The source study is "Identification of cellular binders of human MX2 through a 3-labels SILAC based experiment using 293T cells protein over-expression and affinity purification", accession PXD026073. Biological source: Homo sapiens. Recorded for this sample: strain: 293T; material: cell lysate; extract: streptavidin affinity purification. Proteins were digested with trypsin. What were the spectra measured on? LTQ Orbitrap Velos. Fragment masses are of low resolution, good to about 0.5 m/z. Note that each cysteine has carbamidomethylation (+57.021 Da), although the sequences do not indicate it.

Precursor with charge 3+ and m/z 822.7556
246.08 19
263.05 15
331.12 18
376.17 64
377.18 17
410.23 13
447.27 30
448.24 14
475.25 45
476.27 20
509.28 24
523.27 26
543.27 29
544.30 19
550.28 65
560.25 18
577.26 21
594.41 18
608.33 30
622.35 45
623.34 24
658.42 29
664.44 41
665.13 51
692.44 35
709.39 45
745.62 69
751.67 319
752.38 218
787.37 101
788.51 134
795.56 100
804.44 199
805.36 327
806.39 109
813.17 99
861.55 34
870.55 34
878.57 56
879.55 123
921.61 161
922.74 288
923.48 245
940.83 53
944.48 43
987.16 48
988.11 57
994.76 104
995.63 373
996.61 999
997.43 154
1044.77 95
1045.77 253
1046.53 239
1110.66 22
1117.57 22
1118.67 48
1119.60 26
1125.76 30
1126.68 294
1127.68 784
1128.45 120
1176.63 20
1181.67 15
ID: LVYVFSQDFTVFGGSLSGAHAQK[+8.0142] (probable, 90%)
Modifications: a heavy SILAC label on K23; Molecular formula: C108[13C]6H168N26[15N]2O33; Explained intensity: 37%; Backbone bonds with an ion: 5 of 22; Source protein: Propionyl-CoA carboxylase beta chain, mitochondrial (PCCB, P05166); Location: 118-140; Taxon: Homo sapiens; Precursor neutral mass: 2465.245 Da; Stretches of unproven order: L1-V2, Q7-K23
Marked peaks:
y17^2+ 879.55
y18^2+ +S 922.74
y19^2+ +F 996.61
y21^2+ +YV 1127.68
b3 +LVY 376.17
b4 +V 475.25
b5 +F 622.35
b6 +S 709.39
a4 447.27
b13^2+ or y21^3+ 752.38
b3 M+1 377.18
b5 M+1 623.34